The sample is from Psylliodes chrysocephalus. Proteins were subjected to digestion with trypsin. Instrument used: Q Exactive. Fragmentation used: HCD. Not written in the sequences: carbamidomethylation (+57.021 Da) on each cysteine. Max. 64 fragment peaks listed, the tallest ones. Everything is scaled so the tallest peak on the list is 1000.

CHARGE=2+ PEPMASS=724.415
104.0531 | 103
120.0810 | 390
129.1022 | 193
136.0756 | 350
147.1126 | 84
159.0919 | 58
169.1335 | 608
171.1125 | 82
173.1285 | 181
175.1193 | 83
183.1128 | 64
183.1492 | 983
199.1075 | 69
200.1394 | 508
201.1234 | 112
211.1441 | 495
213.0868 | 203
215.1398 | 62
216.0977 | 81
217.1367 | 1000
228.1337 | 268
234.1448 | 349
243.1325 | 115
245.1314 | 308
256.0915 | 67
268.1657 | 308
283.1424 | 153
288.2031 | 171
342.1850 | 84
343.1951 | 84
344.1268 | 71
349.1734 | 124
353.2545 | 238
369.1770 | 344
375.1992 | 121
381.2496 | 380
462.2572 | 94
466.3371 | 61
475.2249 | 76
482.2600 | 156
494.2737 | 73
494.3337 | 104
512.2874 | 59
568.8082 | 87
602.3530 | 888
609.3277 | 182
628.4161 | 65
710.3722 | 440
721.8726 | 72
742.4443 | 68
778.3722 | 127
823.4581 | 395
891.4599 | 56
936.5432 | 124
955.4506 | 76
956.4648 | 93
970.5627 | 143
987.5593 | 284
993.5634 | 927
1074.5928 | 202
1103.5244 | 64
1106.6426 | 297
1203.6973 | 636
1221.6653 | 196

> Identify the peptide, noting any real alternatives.
1) IMPLGLITFLDSK (prob. 99%)

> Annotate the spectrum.
147.1126  y1+
234.1448  y2+
349.1734  y3+
462.2572  y4+
609.3277  y5+
710.3722  y6+
823.4581  y7+
936.5432  y8+
993.5634  y9+
1106.6426  y10+
1203.6973  y11+
602.3530  y11++
245.1314  b2+
342.1850  b3+
512.2874  b5+
129.1022  y1-H2O+
494.2737  b5-H2O+
217.1367  a2+
171.1125  int(LG)
183.1492  int(PL-CO)
211.1441  int(PL)
215.1398  int(IT)
268.1657  int(PLG)
381.2496  int(PLGL)
494.3337  int(PLGLI)
104.0531  immonium M
120.0810  immonium F